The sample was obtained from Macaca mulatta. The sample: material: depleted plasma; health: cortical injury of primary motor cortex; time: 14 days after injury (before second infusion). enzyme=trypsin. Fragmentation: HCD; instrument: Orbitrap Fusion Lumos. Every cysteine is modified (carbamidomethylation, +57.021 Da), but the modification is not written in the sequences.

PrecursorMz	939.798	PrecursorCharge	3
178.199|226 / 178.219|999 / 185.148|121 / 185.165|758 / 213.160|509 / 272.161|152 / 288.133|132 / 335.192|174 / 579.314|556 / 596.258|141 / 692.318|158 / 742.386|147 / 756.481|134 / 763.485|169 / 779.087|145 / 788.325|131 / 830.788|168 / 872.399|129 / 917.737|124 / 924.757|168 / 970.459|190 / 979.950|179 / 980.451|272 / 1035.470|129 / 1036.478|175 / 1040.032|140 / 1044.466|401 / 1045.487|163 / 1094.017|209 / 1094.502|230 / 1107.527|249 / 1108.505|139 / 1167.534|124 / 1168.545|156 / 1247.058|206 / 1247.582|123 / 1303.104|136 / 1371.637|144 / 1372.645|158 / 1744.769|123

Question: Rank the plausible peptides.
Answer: {"LVLGTFVEGSAGDSLTYHNNYPFSTK": "very strong"}

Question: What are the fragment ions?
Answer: 185.17 (a2); 213.16 (b2); 272.16 (internal-LGT); 335.19 (y3); 579.31 (y5); 742.39 (y6); 872.40 (y15^2+); 970.46 (y8); 979.95 (y18^2+); 980.45 (y18^2+ 13C); 1035.47 (y19-H2O^2+); 1044.47 (y19^2+); 1094.02 (y20^2+); 1107.53 (y9); 1167.53 (y21^2+); 1168.55 (b22^2+); 1303.10 (y24^2+); 1371.64 (y11); 1372.65 (y11 13C)

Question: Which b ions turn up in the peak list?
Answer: b2 and b22.

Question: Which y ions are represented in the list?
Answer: y3, y5, y6, y8, y9, y11, y15, y18, y19, y20, y21 and y24.